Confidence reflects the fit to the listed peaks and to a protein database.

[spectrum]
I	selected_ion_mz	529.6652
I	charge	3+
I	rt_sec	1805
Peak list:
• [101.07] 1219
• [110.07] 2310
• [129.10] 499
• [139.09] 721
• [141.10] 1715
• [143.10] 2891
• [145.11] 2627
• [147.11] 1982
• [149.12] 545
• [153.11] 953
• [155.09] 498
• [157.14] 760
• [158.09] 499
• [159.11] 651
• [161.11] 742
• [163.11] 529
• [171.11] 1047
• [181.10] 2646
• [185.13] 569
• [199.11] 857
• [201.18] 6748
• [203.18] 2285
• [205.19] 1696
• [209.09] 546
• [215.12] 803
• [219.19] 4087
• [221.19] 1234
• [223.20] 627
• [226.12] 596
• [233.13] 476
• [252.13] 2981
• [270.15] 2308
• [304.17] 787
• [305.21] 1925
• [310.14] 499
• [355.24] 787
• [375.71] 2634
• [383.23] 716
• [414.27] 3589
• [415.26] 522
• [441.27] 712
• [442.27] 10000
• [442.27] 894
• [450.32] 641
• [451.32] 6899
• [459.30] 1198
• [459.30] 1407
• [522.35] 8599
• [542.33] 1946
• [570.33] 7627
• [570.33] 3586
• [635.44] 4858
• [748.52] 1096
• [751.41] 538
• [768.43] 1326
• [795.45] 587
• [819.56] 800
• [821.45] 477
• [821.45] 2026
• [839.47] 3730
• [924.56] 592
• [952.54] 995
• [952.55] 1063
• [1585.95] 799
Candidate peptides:
1. [iTRAQ8plex]-HQPTAIIAK[iTRAQ8plex]: 0.99
Mods: an iTRAQ 8-plex tag on the N-terminus and an iTRAQ 8-plex tag on K9 | Elemental formula: C58[13C]14H123N19[15N]2O18 | Theoretical neutral mass: 1585.9765 Da | Mass error: -1.7 ppm | Explained intensity: 45% | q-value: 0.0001 | From protein: Transketolase (TKT, P29401) | Position in protein: 233-241 | Species: Homo sapiens
Fragment matches: 522.35 is y2 | 451.32 is y1 | 635.44 is y3 | 839.47 is b5 | 414.27 is a1 | 570.33 is b2 | 252.13 is internal PTA-H2O | 375.71 is b4-H2O++ | 110.07 is imm. H | 270.15 is internal PTA | 821.45 is b5-H2O | 542.33 is a2 | 305.21 is tag ion | 768.43 is b4 | 101.07 is imm. Q | 748.52 is y4 | 952.55 is b6 | 442.27 is b1 | 819.56 is y5 | 383.23 is internal PTAI | 924.56 is a6 | 751.41 is b4-NH3

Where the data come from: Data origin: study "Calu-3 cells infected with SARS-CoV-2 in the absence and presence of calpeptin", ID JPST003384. Sample source (organism): Homo sapiens. Experimental condition: strain: Calu-3; material: cells. enzyme=trypsin. Instrument | TripleTOF 5600.